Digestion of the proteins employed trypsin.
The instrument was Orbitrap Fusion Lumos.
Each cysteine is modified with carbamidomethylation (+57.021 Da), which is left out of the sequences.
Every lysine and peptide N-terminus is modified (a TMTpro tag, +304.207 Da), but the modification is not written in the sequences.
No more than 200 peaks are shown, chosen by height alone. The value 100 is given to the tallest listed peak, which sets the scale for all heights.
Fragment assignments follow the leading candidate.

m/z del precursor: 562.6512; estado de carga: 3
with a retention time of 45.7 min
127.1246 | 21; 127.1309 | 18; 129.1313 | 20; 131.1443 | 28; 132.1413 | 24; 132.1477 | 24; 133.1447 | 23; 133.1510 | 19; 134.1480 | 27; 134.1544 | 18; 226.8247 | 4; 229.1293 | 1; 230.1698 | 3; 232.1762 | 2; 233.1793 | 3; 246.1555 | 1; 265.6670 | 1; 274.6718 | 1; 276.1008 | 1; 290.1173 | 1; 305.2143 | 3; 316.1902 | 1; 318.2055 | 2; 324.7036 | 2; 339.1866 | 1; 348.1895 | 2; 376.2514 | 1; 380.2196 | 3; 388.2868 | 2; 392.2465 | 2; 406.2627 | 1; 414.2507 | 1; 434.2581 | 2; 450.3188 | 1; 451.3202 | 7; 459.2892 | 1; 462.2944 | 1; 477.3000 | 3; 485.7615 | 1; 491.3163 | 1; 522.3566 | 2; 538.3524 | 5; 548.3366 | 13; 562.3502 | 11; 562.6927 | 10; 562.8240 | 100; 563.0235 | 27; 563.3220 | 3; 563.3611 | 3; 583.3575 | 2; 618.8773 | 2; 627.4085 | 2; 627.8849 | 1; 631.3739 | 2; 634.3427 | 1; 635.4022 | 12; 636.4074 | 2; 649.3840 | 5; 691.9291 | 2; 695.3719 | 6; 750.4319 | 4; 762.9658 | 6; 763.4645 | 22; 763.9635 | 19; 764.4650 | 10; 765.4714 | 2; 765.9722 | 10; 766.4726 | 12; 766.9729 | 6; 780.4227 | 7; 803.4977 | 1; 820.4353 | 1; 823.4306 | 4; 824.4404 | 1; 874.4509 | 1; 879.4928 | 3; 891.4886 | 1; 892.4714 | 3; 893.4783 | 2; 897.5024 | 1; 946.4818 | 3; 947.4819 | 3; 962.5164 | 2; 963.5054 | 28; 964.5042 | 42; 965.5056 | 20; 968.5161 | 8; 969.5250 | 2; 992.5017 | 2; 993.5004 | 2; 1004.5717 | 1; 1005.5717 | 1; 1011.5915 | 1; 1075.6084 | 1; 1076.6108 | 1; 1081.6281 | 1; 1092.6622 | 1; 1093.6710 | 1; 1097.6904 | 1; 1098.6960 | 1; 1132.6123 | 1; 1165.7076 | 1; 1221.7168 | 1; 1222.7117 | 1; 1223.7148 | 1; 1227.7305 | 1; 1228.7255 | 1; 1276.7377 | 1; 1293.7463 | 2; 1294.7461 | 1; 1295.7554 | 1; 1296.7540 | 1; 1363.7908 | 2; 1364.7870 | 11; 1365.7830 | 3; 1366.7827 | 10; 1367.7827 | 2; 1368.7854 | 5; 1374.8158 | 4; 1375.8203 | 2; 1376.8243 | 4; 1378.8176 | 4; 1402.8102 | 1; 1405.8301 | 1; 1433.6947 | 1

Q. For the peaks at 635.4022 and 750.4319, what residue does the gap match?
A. Delta = 115.0297; match: aspartate (D) (residue mass 115.0269).

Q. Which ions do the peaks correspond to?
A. 451.3202 [y1], 538.3524 [y2], 635.4022 [y3], 318.2055 [y3^2], 750.4319 [y4], 376.2514 [b1], 477.3000 [b2], 548.3366 [b3], 695.3719 [b4], 823.4306 [b5], 459.2892 [b2-18], 631.3739 [b4-64], 305.2143 [tag ion], 127.1246 [tag reporter], 127.1309 [tag reporter], 129.1313 [tag reporter], 131.1443 [tag reporter], 132.1413 [tag reporter], 132.1477 [tag reporter], 133.1447 [tag reporter], 133.1510 [tag reporter], 134.1480 [tag reporter], 134.1544 [tag reporter], 636.4074 [y3+i], 824.4404 [b5+i]

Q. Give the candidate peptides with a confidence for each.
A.
1. ATAM[Oxidation]QIDPSK (very high)

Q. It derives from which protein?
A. Probable lipoprotein (lemA, Q6MNN7), residues 77 to 86.